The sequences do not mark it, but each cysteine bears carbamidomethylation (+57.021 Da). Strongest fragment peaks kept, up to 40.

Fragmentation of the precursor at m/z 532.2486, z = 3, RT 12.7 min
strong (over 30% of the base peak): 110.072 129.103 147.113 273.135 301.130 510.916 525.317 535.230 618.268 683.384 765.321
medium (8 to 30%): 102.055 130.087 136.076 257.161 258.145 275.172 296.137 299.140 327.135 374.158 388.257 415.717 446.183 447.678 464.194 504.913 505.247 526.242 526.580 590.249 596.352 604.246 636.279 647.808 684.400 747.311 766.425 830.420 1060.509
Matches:
1) HYYATEM(ox)SAHIQK [almost certain]
Modifications: oxidation on M7
Elemental formula: C70H103N19O22S
Monoisotopic mass: 1593.7246 Da
Intensity explained: 95%
Backbone bonds with an ion: 11 of 12
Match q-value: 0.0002
Neutral mass: 1593.724 Da
Assigned peaks: 102.055 imm. E; 110.072 imm. H; 129.103 y1-H2O+; 130.087 y1-NH3+; 136.076 imm. Y; 147.113 y1+; 257.161 y2-H2O+; 258.145 y2-NH3+; 273.135 a2+; 275.172 y2+; 296.137 int. SAH; 299.140 int. YY-CO; 301.130 b2+; 327.135 int. YY; 374.158 b6-H2O++; 388.257 y3+; 415.717 y7++; 446.183 b3-H2O+; 447.678 b7-H2O++; 464.194 b3+; 510.916 p-CH4SO+++; 525.317 y4+; 526.242 p-H2O+++; 526.580 p-NH3+++; 535.230 b4+; 596.352 y5+; 604.246 b10++; 618.268 b5-H2O+; 636.279 b5+; 647.808 y11++; 683.384 y6+; 747.311 b6-H2O+; 765.321 b6+; 766.425 y7-CH4SO+; 830.420 y7+; 1060.509 y9+

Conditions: In terms of species, the sample is from Vibrio cholerae O1 biovar El Tor str. N16961. Membrane fractions of Vibrio cholerae wild type, a glpG deletion mutant and an rssP insertion mutant were compared by label-free proteomics. The aim was to find proteins that need the rhomboid proteases GlpG or RssP for membrane localization. Conditions of this sample: strain: N16961; material: membrane fraction; fraction: gel band 10. The digestion used trypsin. Instrument for these spectra: Orbitrap Fusion Lumos.